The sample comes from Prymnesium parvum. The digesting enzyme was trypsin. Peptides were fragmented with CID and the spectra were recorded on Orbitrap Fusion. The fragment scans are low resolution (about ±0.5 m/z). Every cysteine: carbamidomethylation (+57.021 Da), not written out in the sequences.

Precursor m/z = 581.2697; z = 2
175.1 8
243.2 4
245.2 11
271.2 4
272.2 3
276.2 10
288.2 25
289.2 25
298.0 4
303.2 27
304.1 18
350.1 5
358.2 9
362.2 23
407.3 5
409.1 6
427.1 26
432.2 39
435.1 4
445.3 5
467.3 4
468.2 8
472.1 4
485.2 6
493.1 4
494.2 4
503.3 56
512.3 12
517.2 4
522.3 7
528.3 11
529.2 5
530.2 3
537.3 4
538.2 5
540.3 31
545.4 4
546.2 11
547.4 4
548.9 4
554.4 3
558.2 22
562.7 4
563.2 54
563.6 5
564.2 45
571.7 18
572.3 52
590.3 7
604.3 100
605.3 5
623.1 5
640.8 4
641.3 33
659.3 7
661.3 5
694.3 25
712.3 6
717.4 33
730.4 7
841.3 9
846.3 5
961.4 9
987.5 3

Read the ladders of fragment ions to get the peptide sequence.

The precursor's neutral mass is 1160.525 Da, given m/z 581.2697 and charge 2+.

y ions: C-terminus first, starting mass water plus a proton (19.018):
y1 175.1: +156.1 = R
y2 303.2: +128.1 = K/Q
y3 432.2: +129.0 = E
y4 503.3: +71.1 = A
y5 604.3: +101.0 = T
y6 717.4: +113.1 = L/I
y8 961.4: +244.0 = perhaps D + E, or F + P, or L/I + M, or M(+15.99) + P (order unknown)
From the last y ion up to MH+: 200.1 = perhaps A + E, or L/I + S, or T + V (order unknown)

b ladder, starting at 1.007 for a proton, read from the N-terminus:
b? 445.3: +444.3 = an unresolved gap
b? 558.2: +112.9 = L/I
b? 659.3: +101.1 = T
b? 730.4: +71.1 = A
b? 987.5: +257.1 = perhaps A + W, or C(+57.02) + P, or E + K/Q, or R + T (order unknown)
MH+ minus water minus the last b ion: 156.0 = R

From these steps alone: (200.1 Da)(244.0 Da)LTAE(K/Q)R. L = Leu or Ile.

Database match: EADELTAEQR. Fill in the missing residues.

200.1 Da is EA, whose residues add up to 200.080.
244.0 Da is DE, whose residues add up to 244.070.
Whole peptide: calculated 1160.531 Da, measured 1160.525.

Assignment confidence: 99%
Fragment ions: 604.3 is y(5), 503.3 is y(4), 572.3 is p-H2O++, 432.2 is y(3), 717.4 is y(6), 641.3 is b(6)-H2O, 540.3 is b(5)-H2O, 303.2 is y(2), 427.1 is b(4)-H2O, 288.2 is a(3), 558.2 is b(5), 841.3 is b(8)-H2O, 961.4 is y(8), 175.1 is y(1), 730.4 is b(7), 659.3 is b(6), 485.2 is y(4)-H2O, 712.3 is b(7)-H2O, 605.3 is y(5) 13C, 445.3 is b(4), 298.0 is b(3)-H2O, 987.5 is b(9)